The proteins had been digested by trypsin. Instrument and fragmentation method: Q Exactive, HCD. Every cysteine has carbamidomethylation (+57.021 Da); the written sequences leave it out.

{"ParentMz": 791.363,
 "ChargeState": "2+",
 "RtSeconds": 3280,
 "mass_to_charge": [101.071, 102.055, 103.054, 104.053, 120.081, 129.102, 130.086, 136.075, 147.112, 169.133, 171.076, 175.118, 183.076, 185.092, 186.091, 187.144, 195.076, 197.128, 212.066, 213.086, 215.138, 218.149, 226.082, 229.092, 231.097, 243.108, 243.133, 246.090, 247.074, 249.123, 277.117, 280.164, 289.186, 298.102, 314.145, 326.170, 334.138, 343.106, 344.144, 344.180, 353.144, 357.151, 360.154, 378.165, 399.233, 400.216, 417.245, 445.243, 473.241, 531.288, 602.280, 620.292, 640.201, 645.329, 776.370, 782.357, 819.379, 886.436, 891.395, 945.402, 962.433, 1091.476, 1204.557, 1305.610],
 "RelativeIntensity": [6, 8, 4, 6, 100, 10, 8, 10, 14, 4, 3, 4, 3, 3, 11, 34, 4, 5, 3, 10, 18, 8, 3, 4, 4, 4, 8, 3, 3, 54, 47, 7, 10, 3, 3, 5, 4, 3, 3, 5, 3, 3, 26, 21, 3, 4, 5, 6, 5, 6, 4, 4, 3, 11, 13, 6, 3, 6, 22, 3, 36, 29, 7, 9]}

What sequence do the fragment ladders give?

Charge 2+ and m/z 791.363 put the neutral mass of the precursor at 1580.711 Da.

y series, C-terminal end first, starting from the mass of water plus a proton (19.018):
y1 147.112: +128.094 = K
y2 218.149: +71.037 = A
y3 289.186: +71.037 = A
y4 417.245: +128.059 = Q
y5 531.288: +114.043 = N
y6 645.329: +114.041 = N
y7 776.370: +131.041 = M
y8 891.395: +115.025 = D
y9 962.433: +71.038 = A
y10 1091.476: +129.043 = E
y11 1204.557: +113.081 = L/I
y12 1305.610: +101.053 = T
Mass difference, last y ion to MH+: 276.11 = possibly E + F

b-ion ladder, read starting at the N-terminus, from a single proton (1.007):
b2 277.117: +276.110 = possibly E + F
b3 378.165: +101.048 = T
b5 620.292: +242.127 = possibly E + L/I, or K + N

Combined: [276.110 Da]TLEADMNNQAAK. These steps give only the mass of each gap. L = Leu or Ile.

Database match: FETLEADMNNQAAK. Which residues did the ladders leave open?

276.110 Da is FE, whose residues add up to 276.111.
Total: 1580.714 Da calculated, 1580.711 Da from the precursor.

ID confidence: high, 99%
Assignments: y1 +K (147.112), y2 +A (218.149), y3 +A (289.186), y4 +Q (417.245), y5 +N (531.288), y6 +N (645.329), y7 +M (776.370), y8 +D (891.395), y9 +A (962.433), y10 +E (1091.476), y11 +L (1204.557), y12 +T (1305.610), b2 +FE (277.117), b3 +T (378.165), b5 +LE (620.292), y1-H2O (129.102), y1-NH3 (130.086), y4-H2O (399.233), y4-NH3 (400.216), y9-NH3 (945.402), b3-H2O (360.154), b4-H2O (473.241), b5-H2O (602.280), a2 (249.123), precursor-H2O²⁺ (782.357), int TL-CO (187.144), int TL-H2O (197.128), int ET-H2O (213.086), int TL (215.138), int NN (229.092), int ET (231.097), int NQ (243.108), int LE (243.133), int MN (246.090), int DM (247.074), int NQA (314.145), int ETL-H2O (326.170), int ETL (344.180), int NNQ (357.151), imm. Q (101.071), imm. E (102.055), imm. M (104.053), imm. F (120.081)